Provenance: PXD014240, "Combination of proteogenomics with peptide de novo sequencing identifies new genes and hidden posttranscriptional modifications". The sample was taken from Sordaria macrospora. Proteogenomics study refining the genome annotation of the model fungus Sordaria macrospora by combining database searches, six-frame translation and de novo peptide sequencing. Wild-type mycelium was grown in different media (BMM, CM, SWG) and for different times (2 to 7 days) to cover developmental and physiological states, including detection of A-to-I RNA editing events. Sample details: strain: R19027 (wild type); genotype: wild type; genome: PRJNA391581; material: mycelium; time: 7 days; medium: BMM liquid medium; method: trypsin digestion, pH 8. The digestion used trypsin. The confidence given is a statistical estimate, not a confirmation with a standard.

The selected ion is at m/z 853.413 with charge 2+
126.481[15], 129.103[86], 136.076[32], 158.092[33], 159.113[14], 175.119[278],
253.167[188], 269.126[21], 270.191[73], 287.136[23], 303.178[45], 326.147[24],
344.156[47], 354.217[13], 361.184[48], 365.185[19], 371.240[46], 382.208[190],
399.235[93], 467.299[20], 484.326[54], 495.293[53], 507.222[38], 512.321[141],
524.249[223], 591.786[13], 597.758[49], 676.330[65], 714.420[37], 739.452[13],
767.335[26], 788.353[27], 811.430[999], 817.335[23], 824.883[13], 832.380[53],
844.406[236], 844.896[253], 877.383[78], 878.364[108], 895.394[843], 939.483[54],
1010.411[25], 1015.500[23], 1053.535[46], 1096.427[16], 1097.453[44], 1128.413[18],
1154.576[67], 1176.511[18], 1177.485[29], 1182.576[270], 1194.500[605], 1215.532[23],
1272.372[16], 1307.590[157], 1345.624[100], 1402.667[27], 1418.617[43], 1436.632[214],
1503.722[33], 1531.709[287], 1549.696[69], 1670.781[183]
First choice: LRELPSDQNEYGER - secure, 99%
Formula: C71H112N22O27
Calculated monoisotopic mass: 1704.8067 Da
Matched intensity: 88%
Source protein: Carboxymethylenebutenolidase (SMACR_07279, A0A8S8ZN25)
Taxon: Sordaria macrospora
Residues whose order the peaks leave open: L1-R2
Annotation: imm Y = 136.076; y(1)-NH3 = 158.092; y(1) = 175.119; b(2)-NH3 = 253.167; b(2) = 270.191; y(2)-NH3 = 287.136; y(3)-NH3 = 344.156; y(3) = 361.184; a(3) = 371.240; b(3)-NH3 = 382.208; b(3) = 399.235; a(4) = 484.326; b(4)-NH3 = 495.293; y(4)-NH3 = 507.222; b(4) = 512.321; y(4) = 524.249; b(10)++ = 591.786; y(10)++ = 597.758; y(6) = 767.335; y(13)-NH3++ = 788.353; b(7) = 811.430; parent-H2O++ = 844.406; parent-NH3++ = 844.896; y(7)-H2O = 877.383; y(7)-NH3 = 878.364; y(7) = 895.394; b(8) = 939.483; y(8) = 1010.411; b(9) = 1053.535; y(9) = 1097.453; a(10) = 1154.576; y(10)-H2O = 1176.511; y(10)-NH3 = 1177.485; b(10) = 1182.576; y(10) = 1194.500; y(11) = 1307.590; b(11) = 1345.624; b(12) = 1402.667; y(12)-H2O = 1418.617; y(12) = 1436.632; b(13) = 1531.709